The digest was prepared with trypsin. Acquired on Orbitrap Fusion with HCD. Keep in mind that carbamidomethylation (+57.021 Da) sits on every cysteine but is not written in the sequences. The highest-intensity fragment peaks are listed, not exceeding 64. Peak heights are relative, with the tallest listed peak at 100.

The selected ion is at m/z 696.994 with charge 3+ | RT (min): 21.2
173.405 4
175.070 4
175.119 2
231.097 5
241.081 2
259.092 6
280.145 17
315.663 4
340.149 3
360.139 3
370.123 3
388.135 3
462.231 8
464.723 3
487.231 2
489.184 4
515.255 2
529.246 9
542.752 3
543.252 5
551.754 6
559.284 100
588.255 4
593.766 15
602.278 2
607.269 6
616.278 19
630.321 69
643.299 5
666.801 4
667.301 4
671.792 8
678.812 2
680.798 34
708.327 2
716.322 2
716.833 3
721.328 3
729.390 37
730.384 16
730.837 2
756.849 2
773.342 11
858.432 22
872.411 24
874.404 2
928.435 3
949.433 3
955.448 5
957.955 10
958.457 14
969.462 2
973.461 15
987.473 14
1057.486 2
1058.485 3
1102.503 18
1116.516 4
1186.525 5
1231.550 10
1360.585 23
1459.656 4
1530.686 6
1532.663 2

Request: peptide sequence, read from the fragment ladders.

At charge 3+, a precursor m/z of 696.994 gives a neutral mass of 2087.960 Da.

Series: y; read from: C-terminus; start: water plus a proton (19.018):
y1 175.119: +156.101 = R
y? 462.231: +287.112 = possibly T + W (order not shown)
y? 559.284: +97.053 = P
y? 630.321: +71.037 = A
y? 729.390: +99.069 = V
y? 858.432: +129.042 = E
y? 987.473: +129.041 = E
y? 1116.516: +129.043 = E
Delta (MH+ - last y): 972.45 = residues not identified by this step

b fragments, read from the N-terminus, starting with one proton (1.007):
b2 175.070: +174.063 = maybe S + S
b? 515.255: +340.185 = residues not identified by this step
b? 773.342: +258.087 = maybe E + E
b? 872.411: +99.069 = V
b? 973.461: +101.050 = T
b? 1102.503: +129.042 = E
b? 1231.550: +129.047 = E
b? 1360.585: +129.035 = E
b? 1459.656: +99.071 = V
b? 1530.686: +71.030 = A

Putting the steps together: {174.063}{340.185}{258.087}VTEEEVAP{287.112}R. This is not a full sequence.

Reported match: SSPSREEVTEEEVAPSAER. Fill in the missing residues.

The gap of 174.063 is SS, calculated 174.064.
The gap of 340.185 is PSR, calculated 340.186.
The gap of 258.087 is EE, calculated 258.085.
The gap of 287.112 is SAE, calculated 287.112.
Total: 2087.961 Da calculated, 2087.960 Da from the precursor.

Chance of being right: 99%
Fragment matches: 175.119 (y1), 462.231 (y4), 559.284 (y5), 280.145 (y5^2), 630.321 (y6), 315.663 (y6^2), 729.390 (y7), 858.432 (y8), 987.473 (y9), 1116.516 (y10), 957.955 (y17^2), 175.070 (b2), 515.255 (b5), 773.342 (b7), 872.411 (b8), 973.461 (b9), 487.231 (b9^2), 1102.503 (b10), 551.754 (b10^2), 1231.550 (b11), 616.278 (b11^2), 1360.585 (b12), 680.798 (b12^2), 1459.656 (b13), 1530.686 (b14), 969.462 (y9-H2O), 955.448 (b9-H2O), 542.752 (b10-H2O^2), 607.269 (b11-H2O^2), 671.792 (b12-H2O^2), 721.328 (b13-H2O^2), 756.849 (b14-H2O^2), 231.097 (int TE), 241.081 (int EE-H2O), 259.092 (int EE), 360.139 (int TEE), 370.123 (int EEE-H2O), 388.135 (int EEE), 489.184 (int TEEE), 958.457 (y17^2 isotope)